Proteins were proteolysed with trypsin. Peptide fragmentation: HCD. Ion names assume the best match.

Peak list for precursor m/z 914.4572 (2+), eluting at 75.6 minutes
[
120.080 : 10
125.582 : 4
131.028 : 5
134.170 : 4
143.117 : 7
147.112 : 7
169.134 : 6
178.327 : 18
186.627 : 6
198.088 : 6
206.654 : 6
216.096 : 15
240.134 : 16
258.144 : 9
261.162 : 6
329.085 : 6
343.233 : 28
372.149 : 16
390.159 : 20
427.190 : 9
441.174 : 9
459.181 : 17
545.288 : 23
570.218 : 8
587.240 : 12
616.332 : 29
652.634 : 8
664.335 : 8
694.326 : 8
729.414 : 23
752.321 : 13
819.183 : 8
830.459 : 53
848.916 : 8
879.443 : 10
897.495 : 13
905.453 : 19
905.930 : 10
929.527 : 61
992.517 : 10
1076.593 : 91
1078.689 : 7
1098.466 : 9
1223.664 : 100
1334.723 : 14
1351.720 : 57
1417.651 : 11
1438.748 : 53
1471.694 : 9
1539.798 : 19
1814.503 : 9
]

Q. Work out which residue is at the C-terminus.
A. Lysine, symbol K.

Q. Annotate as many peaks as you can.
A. 147.112 (y1 +K), 343.233 (y3 +PV), 545.288 (y5 +SD), 616.332 (y6 +A), 729.414 (y7 +L), 830.459 (y8 +T), 929.527 (y9 +V), 1076.593 (y10 +F), 1223.664 (y11 +F), 1351.720 (y12 +Q), 1438.748 (y13 +S), 1539.798 (y14 +T), 390.159 (b4), 752.321 (b7 +SQF), 372.149 (b4-H2O), 459.181 (b5-H2O), 587.240 (b6-H2O), 905.453 (parent-H2O²⁺), 198.088 (int(NT-H2O)), 216.096 (int(NT)), 120.080 (F immonium)

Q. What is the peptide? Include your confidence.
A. SSNTSQFFVTLASDPVK
Assignment confidence: confident